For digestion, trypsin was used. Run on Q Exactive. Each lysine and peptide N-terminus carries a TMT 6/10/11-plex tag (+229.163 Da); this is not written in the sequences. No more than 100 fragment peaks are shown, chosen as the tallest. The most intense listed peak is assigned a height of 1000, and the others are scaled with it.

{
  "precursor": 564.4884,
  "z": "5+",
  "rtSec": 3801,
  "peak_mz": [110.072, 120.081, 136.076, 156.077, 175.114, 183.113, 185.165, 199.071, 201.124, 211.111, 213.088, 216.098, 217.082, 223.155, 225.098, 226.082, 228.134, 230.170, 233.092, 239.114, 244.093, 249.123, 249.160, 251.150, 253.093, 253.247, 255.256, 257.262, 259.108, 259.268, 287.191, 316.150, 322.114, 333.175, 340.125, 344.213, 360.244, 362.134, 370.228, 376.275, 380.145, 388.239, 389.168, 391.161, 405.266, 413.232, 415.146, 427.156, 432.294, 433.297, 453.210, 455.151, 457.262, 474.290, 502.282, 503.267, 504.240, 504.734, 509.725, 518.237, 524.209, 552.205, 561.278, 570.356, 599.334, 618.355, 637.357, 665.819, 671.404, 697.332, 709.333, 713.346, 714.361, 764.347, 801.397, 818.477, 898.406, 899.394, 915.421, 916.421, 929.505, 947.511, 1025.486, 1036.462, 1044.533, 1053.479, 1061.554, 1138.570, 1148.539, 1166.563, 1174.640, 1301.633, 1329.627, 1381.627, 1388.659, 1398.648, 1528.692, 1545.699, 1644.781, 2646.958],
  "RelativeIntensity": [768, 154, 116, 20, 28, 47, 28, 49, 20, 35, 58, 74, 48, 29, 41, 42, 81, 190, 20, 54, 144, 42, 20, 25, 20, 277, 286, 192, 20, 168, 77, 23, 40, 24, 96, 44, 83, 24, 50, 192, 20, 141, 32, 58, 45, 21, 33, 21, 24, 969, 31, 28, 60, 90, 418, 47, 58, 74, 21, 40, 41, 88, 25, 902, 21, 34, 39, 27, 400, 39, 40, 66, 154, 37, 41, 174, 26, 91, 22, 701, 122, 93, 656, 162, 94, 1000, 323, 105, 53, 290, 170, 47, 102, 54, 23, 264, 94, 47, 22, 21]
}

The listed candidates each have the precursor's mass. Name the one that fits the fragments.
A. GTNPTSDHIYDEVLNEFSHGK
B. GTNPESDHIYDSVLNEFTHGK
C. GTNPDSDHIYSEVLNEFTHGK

C = GTNPDSDHIYSEVLNEFTHGK. Matching the b and y ions to the spectrum gives 7 for A, 15 for B and 21 for C.

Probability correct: 0.99
Matched peaks:
110.072,Imm-H
120.081,Imm-F
136.076,Imm-Y
199.071,int(SE-H2O)
213.088,int(PD)
216.098,int(TN)
217.082,int(SE)
223.155,int(HI-CO)
225.098,int(DH-CO)
226.082,int(NE-H2O)
228.134,int(LN)
230.170,cleaved tag
239.114,int(TH)
244.093,int(NE)
249.123,int(FT)
251.150,int(HI)
253.093,int(DH)
287.191,b1
316.150,int(SEV)
322.114,int(SDH-H2O)
340.125,int(SDH)
360.244,a2
362.134,int(YSE-H2O)
370.228,b2-H2O
376.275,y1
380.145,int(YSE)
388.239,b2
391.161,int(NEF)
415.146,int(PDSD)
433.297,y2
453.210,int(SDHI)
455.151,int(DSDH)
474.290,a3
502.282,b3
518.237,b8-H2O^2+
552.205,int(PDSDH)
570.356,y3
599.334,b4
637.357,y9^2+
671.404,y4
697.332,b5-NH3
714.361,b5
764.347,b12-H2O^2+
801.397,b6
818.477,y5
898.406,b7-H2O
899.394,b7-NH3
916.421,b7
929.505,y6-H2O
947.511,y6
1025.486,a8
1036.462,b8-NH3
1044.533,y7-NH3
1053.479,b8
1061.554,y7
1138.570,a9
1166.563,b9
1174.640,y8
1301.633,a10
1329.627,b10
1398.648,b11-H2O
1545.699,b12
1644.781,b13